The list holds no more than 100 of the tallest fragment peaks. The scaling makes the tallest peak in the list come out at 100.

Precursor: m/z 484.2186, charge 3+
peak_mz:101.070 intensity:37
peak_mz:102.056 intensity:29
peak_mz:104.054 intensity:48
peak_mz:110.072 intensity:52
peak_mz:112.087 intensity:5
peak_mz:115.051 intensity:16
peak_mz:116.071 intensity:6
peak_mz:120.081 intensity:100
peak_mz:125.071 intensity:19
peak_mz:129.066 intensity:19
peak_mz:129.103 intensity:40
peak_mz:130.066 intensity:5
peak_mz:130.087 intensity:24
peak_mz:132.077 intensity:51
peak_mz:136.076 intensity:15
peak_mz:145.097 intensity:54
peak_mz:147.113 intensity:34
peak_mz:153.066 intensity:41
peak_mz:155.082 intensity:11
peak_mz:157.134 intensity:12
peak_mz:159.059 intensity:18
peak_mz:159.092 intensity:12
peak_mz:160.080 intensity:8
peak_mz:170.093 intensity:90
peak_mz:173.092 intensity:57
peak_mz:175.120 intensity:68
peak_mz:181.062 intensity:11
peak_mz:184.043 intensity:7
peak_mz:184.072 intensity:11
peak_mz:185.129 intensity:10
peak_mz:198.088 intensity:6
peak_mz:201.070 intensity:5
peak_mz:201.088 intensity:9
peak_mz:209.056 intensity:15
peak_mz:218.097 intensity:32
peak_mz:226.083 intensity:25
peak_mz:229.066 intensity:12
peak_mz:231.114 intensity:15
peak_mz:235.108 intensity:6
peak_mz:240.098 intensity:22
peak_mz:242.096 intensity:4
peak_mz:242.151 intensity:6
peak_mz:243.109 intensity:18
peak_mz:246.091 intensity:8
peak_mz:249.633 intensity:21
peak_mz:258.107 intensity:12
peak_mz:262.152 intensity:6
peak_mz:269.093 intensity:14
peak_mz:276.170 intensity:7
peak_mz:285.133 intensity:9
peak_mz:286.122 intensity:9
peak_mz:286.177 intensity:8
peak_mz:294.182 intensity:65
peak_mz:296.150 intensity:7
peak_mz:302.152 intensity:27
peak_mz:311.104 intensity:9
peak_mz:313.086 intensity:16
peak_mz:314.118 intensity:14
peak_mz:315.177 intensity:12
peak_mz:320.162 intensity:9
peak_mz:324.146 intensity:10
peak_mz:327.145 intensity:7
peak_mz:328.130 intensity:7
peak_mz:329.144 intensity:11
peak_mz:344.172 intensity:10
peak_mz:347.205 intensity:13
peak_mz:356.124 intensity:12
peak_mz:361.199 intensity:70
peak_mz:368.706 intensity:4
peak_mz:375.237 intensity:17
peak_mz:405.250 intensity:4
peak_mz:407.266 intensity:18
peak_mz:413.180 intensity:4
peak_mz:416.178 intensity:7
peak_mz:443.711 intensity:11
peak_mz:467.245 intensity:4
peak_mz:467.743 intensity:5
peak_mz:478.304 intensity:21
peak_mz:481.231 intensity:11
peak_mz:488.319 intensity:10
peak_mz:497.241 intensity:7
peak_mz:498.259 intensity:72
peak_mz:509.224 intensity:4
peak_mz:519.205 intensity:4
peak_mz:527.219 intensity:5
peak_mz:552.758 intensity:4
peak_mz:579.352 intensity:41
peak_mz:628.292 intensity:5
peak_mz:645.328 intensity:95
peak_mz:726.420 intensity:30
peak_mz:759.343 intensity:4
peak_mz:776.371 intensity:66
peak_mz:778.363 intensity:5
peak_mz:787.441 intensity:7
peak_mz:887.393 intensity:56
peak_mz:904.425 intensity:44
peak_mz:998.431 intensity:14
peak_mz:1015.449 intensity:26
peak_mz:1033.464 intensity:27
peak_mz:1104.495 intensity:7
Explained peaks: 120.081 is F immonium | 645.328 is y4 | 498.259 is y3 | 361.199 is y2 | 175.120 is y1 | 776.371 is y5 | 173.092 is int. TA | 887.393 is y6-NH3 | 145.097 is int. TA-CO | 110.072 is H immonium | 104.054 is M immonium | 904.425 is y6 | 101.070 is Q immonium | 218.097 is a2 | 102.056 is E immonium | 1033.464 is y7 | 240.098 is int. EQ-H2O | 249.633 is y3++ | 229.066 is b2-NH3 | 159.092 is W immonium | 258.107 is int. EQ | 481.231 is y3-NH3 | 329.144 is int. AEQ | 155.082 is int. TA-H2O | 324.146 is int. HW | 344.172 is y2-NH3 | 285.133 is int. FH | 201.088 is int. AE | 246.091 is b2 | 296.150 is int. HW-CO | 416.178 is int. MFH | 112.087 is R-NH3 immonium | 759.343 is y5-NH3 | 552.758 is y8++
Shortlist:
* NMTAEQMFHWR (prob. 0.99)
Mods: none
Molecular formula: C63H91N19O17S2
Theoretical neutral mass: 1449.6282 Da
Matched intensity: 52%
Backbone bonds with an ion: 9 of 10
Order not shown by the fragments: N1-M2
Likely interfering peptide: NQFTAIFK (2+, m/z 484.77): 147.113 is y1 | 243.109 is b2 | 294.182 is y2 | 407.266 is y3 | 478.304 is y4 | 579.352 is y5 | 726.420 is y6

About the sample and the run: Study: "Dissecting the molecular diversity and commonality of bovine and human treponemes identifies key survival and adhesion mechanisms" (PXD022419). Recorded for this sample: material: cell pellet. Digestion of the proteins employed trypsin. The instrument was Q Exactive.